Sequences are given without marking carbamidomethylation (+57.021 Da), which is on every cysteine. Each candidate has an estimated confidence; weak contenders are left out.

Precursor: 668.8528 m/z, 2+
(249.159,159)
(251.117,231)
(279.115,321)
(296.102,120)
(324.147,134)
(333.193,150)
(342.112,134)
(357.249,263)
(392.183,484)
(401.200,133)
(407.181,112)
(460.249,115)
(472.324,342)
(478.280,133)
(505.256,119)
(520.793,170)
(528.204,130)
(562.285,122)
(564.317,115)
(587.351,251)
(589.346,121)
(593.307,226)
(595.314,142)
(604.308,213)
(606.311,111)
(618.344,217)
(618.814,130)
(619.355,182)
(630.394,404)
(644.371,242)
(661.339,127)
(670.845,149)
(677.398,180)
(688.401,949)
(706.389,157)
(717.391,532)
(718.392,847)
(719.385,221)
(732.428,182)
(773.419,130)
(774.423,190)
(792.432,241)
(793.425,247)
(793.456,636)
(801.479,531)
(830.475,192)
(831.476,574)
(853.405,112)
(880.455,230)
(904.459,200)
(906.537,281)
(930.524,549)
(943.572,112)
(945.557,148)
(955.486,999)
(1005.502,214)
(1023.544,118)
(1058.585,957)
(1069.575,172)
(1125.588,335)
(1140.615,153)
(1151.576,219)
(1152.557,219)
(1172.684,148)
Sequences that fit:
1) FMQEITDAIIR, 99%
Formula: C59H97N15O18S
Theoretical neutral mass: 1335.6857 Da
Explained intensity: 28%
Bond coverage: 7 of 10
Precursor neutral mass: 1335.691 Da
Fragment ions: 251.117 = a2, 279.115 = b2, 401.200 = int(ITDA), 407.181 = b3, 472.324 = y4, 520.793 = y9-H2O²⁺, 587.351 = y5, 595.314 = y10²⁺, 688.401 = y6, 801.479 = y7, 930.524 = y8, 1058.585 = y9
Further peaks fit a co-eluting peptide: YLDLLINESVR (2+, m/z 667.87): 392.183 = b3, 604.308 = y5, 717.391 = y6, 830.475 = y7

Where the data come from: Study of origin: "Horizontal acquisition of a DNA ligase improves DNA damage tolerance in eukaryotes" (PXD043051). Source species: Adineta vaga. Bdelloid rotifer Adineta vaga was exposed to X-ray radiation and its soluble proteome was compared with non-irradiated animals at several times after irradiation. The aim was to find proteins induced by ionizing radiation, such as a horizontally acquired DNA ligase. Sample details: material: whole animal soluble protein extract. Protease for the digest: trypsin. The spectra were recorded on timsTOF Pro.